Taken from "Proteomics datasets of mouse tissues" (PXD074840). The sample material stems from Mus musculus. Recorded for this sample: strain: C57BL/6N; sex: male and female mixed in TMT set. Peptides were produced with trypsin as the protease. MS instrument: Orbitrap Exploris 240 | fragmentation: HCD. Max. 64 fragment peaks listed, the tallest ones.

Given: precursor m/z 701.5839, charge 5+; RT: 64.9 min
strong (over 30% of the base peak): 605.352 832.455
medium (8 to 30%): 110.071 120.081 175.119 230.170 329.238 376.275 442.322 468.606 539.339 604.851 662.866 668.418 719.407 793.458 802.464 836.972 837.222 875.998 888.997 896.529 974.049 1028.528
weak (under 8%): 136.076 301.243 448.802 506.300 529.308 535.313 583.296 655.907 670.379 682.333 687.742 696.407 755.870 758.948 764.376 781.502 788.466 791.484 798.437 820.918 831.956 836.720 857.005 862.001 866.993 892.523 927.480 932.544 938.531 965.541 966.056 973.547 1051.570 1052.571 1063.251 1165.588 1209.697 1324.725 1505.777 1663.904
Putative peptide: [TMT6plex]-RK[TMT6plex]PVEGYDISFLITNFHTEQMYK[TMT6plex]
Probability correct: 99%
Alternatives: -
Share of listed intensity explained: 31%; Source protein: Actin-related protein 2/3 complex subunit 4 (Arpc4, P59999); Residues: 106-128; Precursor neutral mass: 3502.883 Da
Fragment annotation:
120.081: imm(F)
468.606: b8+++
793.458: b10-H2O++
802.464: b10++
230.170: whole tag
376.275: y1+
110.071: imm(H)
875.998: b11++
1028.528: y6+
539.339: y2+
136.076: imm(Y)
764.376: y10++
927.480: y5+
758.948: b9++
670.379: y3+
820.918: y11++
798.437: y4+
535.313: b10+++
866.993: b11-H2O++
1165.588: y7+
583.296: y7++
932.544: b12++
755.870: y10-NH3++
506.300: b9+++